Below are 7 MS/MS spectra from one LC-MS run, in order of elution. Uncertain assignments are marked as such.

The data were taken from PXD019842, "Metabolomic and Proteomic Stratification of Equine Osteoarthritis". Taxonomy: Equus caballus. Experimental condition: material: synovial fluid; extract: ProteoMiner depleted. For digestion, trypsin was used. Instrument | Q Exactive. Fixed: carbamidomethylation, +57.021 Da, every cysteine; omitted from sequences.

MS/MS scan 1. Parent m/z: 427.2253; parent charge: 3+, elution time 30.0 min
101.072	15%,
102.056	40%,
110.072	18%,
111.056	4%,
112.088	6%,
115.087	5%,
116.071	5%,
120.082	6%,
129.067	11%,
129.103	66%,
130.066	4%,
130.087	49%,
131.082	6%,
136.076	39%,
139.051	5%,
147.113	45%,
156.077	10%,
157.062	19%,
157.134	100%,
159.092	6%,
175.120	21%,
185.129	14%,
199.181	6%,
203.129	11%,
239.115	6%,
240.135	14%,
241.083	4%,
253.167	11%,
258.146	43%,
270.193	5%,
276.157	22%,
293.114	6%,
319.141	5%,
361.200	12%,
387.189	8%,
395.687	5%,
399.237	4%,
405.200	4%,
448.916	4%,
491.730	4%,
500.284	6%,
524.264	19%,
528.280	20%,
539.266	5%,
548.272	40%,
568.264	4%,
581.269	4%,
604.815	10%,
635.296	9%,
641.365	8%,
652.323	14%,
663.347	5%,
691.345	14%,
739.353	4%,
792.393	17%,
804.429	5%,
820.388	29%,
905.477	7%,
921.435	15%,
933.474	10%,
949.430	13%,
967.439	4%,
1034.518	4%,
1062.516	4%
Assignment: ALIREEYEEK
Chance of being right: 0.99
Elemental formula: C56H90N14O20
Bonds covered: 7 of 9
Order not shown by the fragments: R4-E6
Annotated peaks: y1 at 147.11, y2 at 276.16, y3 at 405.20, y4 at 568.26, y7++ at 491.73, y8++ at 548.27, y9++ at 604.82, b2 at 185.13, y1-H2O at 129.10, y1-NH3 at 130.09, y2-H2O at 258.15, y3-H2O at 387.19, y8-H2O++ at 539.27, a2 at 157.13, internal IR at 270.19, internal EY at 293.11, internal IRE at 399.24, internal IREE at 528.28, immonium E at 102.06, immonium R-NH3 at 112.09, immonium Y at 136.08

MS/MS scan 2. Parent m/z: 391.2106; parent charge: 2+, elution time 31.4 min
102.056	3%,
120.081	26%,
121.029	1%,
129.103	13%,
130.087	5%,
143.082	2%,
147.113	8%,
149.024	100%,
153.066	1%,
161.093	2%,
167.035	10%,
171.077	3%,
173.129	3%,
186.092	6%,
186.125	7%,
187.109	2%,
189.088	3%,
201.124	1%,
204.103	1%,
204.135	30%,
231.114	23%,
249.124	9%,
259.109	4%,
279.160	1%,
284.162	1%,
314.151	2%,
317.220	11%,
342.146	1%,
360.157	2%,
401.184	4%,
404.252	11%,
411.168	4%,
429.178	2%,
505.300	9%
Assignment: EFTSLGK
Chance of being right: 0.95
Elemental formula: C35H56N8O12
Bonds covered: 5 of 6
Order not shown by the fragments: E1-F2
Annotated peaks: y1 at 147.11, y2 at 204.14, y3 at 317.22, y4 at 404.25, y5 at 505.30, y1-H2O at 129.10, y1-NH3 at 130.09, y2-H2O at 186.13, y2-NH3 at 187.11, b2-H2O at 259.11, b3-H2O at 360.16, a1 at 102.06, a2 at 249.12, immonium F at 120.08

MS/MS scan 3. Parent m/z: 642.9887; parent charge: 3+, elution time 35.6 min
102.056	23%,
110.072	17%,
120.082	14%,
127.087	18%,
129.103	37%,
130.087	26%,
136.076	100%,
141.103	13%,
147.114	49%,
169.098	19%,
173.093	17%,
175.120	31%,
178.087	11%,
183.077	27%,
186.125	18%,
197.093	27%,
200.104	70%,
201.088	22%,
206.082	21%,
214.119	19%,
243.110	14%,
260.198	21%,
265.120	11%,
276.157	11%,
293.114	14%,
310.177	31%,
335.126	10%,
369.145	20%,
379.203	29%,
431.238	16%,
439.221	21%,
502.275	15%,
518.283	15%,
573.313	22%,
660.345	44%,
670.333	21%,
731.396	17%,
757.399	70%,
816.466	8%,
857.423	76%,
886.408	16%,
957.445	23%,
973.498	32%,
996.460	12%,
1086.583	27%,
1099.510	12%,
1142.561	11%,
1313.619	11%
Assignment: VNPFRPGDSEAPSAAGAQR
Chance of being right: 0.99
Elemental formula: C81H127N27O28
Bonds covered: 8 of 18
Order not shown by the fragments: V1-N2, P3-R5, P6-A11, G16-Q18
Annotated peaks: y1 at 175.12, y4 at 431.24, y5 at 502.28, y6 at 573.31, y7 at 660.35, y8 at 757.40, y8++ at 379.20, y14 at 1313.62, y17++ at 857.42, b2 at 214.12, b2-NH3 at 197.09, a2 at 186.13, internal AAG at 200.10, internal PFRPGD at 670.33, immonium E at 102.06, immonium F at 120.08

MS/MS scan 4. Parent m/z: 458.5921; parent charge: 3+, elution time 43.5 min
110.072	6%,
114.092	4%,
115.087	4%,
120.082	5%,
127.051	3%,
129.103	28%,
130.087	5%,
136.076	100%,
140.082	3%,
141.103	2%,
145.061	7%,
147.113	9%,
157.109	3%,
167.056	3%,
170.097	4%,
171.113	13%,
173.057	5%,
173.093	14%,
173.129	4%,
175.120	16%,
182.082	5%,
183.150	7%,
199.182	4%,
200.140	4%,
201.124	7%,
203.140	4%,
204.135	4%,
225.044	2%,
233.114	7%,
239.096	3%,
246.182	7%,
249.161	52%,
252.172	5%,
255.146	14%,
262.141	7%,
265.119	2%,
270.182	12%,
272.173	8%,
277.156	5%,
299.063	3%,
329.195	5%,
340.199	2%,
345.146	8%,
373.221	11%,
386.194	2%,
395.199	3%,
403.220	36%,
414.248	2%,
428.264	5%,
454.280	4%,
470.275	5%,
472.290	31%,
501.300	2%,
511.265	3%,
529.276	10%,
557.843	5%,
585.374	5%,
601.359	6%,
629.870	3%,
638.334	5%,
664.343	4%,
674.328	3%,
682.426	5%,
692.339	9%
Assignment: KTGKGIPGSGNTTR
Chance of being right: 0.90
Elemental formula: C56H100N20O20
Bonds covered: 4 of 13
Order not shown by the fragments: K1-G5, G8-T13
Annotated peaks: y1 at 175.12, y7 at 692.34, y8++ at 395.20, b5 at 472.29, b6 at 585.37, b7 at 682.43, y1-H2O at 157.11, y7-H2O at 674.33, y8-H2O++ at 386.19, b5-H2O at 454.28

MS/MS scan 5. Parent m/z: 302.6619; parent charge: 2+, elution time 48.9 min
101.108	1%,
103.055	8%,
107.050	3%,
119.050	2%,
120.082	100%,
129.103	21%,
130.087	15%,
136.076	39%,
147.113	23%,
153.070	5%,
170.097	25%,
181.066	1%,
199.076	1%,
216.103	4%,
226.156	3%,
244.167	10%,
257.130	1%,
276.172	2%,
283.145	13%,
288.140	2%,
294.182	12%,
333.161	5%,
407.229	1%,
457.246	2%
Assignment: none found

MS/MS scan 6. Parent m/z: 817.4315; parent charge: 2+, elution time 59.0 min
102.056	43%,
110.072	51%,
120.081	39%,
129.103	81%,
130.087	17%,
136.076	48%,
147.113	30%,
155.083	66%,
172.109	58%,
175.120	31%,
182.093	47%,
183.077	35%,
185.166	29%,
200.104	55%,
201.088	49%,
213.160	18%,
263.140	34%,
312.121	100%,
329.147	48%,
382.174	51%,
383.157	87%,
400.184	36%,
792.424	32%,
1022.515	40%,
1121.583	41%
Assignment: QAEAIVETFQELQK
Chance of being right: 0.99
Elemental formula: C72H116N18O25
Bonds covered: 7 of 13
Order not shown by the fragments: Q1-A2, E7-T8, F9-Q13
Annotated peaks: y1 at 147.11, y6 at 792.42, y8 at 1022.52, y9 at 1121.58, b2 at 200.10, b3 at 329.15, b4 at 400.18, y1-H2O at 129.10, y1-NH3 at 130.09, b2-H2O at 182.09, b2-NH3 at 183.08, b3-NH3 at 312.12, b4-H2O at 382.17, b4-NH3 at 383.16, a2 at 172.11, internal IV-CO at 185.17, internal AE at 201.09, internal IV at 213.16, immonium E at 102.06, immonium F at 120.08

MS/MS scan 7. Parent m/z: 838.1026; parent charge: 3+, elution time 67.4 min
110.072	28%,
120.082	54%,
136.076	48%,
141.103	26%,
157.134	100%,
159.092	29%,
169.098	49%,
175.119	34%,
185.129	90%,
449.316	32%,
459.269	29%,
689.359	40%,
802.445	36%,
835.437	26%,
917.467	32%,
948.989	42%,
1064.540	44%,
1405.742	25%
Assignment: AITPAYPANHADIIFDITEGNLR
Chance of being right: 0.90
Elemental formula: C113H174N30O35
Bonds covered: 8 of 22
Order not shown by the fragments: A1-I2, T3-A11, D12-I14, T18-E19, G20-L22
Annotated peaks: y1 at 175.12, y4 at 459.27, y6 at 689.36, y7 at 802.45, y8 at 917.47, y9 at 1064.54, y12 at 1405.74, b2 at 185.13, a2 at 157.13, internal PA-CO at 141.10, internal PA at 169.10, immonium H at 110.07, immonium F at 120.08, immonium Y at 136.08